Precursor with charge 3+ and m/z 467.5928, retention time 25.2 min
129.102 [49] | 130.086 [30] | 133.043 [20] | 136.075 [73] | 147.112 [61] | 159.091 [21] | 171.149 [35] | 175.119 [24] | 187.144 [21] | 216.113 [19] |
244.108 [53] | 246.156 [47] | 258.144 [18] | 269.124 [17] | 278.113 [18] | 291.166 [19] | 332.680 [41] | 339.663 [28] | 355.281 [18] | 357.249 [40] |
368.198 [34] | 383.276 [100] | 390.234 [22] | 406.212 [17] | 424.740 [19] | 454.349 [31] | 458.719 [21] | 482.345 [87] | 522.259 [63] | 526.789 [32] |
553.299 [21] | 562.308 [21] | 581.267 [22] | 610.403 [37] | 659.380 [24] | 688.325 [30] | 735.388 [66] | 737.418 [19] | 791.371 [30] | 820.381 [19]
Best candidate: HREIQALYVGSK
Reliability: 0.99
Mods: none
Formula: C62H101N19O18
Calculated mass: 1399.7572 Da
Error: -0.4 ppm
Cleavages seen: 6 of 11
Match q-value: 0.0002
Protein match: Zinc finger FYVE domain-containing protein 26 (ZFYVE26, Q68DK2)
Protein positions: 1647-1658
Precursor neutral mass: 1399.757 Da
Residues whose order the peaks leave open: H1-Q5, G10-S11
Annotated peaks: y1 (147.11); y3 (291.17); y4 (390.23); y5 (553.30); y7 (737.42); b5 2+ (332.68); b6 (735.39); b6 2+ (368.20); b7 2+ (424.74); y1-H2O (129.10); y1-NH3 (130.09); Imm-Y (136.08)

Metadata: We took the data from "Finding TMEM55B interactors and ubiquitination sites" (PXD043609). The biological source of the sample is Homo sapiens. The study asks how the lysosomal protein TMEM55B coordinates cellular responses to oxidative stress. GFP-tagged TMEM55B (wild type or the PPXY-motif mutant P66A) was immunoprecipitated from U2OS cells treated with or without sodium arsenite, and the interactors and ubiquitination sites of TMEM55B were identified by mass spectrometry. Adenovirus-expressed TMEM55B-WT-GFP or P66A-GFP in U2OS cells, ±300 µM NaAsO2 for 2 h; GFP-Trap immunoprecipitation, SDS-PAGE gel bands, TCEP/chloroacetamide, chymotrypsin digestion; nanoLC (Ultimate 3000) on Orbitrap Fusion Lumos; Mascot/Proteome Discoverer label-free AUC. The instrument in this experiment was Orbitrap Fusion Lumos; ions were fragmented by HCD.